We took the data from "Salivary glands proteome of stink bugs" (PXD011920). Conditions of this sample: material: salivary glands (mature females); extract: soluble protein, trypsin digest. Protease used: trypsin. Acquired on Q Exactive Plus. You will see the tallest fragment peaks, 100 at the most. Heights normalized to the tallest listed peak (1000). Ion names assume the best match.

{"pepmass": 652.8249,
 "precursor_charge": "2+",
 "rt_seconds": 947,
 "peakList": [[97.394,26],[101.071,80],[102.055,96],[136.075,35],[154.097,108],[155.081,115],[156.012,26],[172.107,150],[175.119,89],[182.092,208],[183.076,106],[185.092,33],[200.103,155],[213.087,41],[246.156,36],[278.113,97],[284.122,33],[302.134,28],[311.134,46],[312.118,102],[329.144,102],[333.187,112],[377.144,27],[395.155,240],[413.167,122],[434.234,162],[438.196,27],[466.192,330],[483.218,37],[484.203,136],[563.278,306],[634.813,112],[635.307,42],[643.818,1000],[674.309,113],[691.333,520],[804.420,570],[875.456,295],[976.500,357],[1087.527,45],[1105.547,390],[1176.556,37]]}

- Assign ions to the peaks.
  175.119 y1+ +R
246.156 y2+ +A
333.187 y3+ +S
434.234 y4+ +T
563.278 y5+ +E
691.333 y6+ +Q
804.420 y7+ +L
875.456 y8+ +A
976.500 y9+ +T
1105.547 y10+ +E
200.103 b2+ +QA
329.144 b3+ +E
674.309 y6-NH3+
1087.527 y10-H2O+
182.092 b2-H2O+
183.076 b2-NH3+
311.134 b3-H2O+
312.118 b3-NH3+
413.167 b4-NH3+
483.218 b5-H2O+
484.203 b5-NH3+
101.071 a1+
172.107 a2+
643.818 parent-H2O++
284.122 int. AET-H2O
302.134 int. AET
102.055 Imm-E

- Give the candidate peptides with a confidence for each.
  QAETALQETSAR
ID confidence: 99%
Also possible: none

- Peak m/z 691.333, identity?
  Assignment for m/z 691.333: y6+, i.e. the last 6 residues (QETSAR), charge 1+.

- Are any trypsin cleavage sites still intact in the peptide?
  Missed sites: 0.

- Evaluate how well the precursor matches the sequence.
  Error -1.2 ppm vs. calculated m/z 652.8257.